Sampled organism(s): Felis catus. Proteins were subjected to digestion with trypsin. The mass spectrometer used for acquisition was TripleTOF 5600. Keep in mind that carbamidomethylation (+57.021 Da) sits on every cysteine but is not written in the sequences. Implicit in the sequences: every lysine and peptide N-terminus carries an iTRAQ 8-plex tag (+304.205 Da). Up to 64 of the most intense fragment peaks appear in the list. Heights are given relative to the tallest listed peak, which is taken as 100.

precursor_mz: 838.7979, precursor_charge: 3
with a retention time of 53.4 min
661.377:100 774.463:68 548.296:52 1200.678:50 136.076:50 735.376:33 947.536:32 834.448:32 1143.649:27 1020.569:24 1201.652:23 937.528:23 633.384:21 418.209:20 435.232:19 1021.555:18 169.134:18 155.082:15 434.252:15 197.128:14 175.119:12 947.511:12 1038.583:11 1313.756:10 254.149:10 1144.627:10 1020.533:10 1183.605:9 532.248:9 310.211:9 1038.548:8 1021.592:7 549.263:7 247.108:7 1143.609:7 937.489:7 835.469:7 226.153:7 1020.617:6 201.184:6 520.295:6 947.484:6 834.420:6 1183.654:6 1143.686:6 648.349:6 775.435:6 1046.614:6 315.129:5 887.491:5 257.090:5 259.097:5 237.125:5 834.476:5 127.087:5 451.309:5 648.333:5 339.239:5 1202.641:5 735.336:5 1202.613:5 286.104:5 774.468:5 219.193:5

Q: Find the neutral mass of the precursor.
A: Taking the proton mass 1.00728 off the m/z and then multiplying by 3 gives 2513.372 Da.

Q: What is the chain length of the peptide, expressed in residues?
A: 19 residues in total.

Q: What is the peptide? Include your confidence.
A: ENLIYTYIGPVLVSVNPYR [99%]

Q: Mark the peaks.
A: 127.087 is int GP-CO, 136.076 is imm Y, 155.082 is int GP, 169.134 is int PV-CO, 175.119 is y1, 197.128 is int PV, 254.149 is int GPV, 310.211 is int PVL, 418.209 is y3-NH3, 434.252 is b1, 435.232 is y3, 520.295 is a2, 532.248 is y4-NH3, 548.296 is b2, 633.384 is a3, 648.349 is y5, 661.377 is b3, 735.376 is y6, 774.468 is b4, 834.448 is y7, 937.528 is b5, 947.536 is y8, 1020.569 is b6-H2O, 1021.555 is b6-NH3, 1038.583 is b6, 1046.614 is y9, 1143.649 is y10, 1183.654 is y11-NH3, 1200.678 is y11, 1201.652 is b7, 1313.756 is y12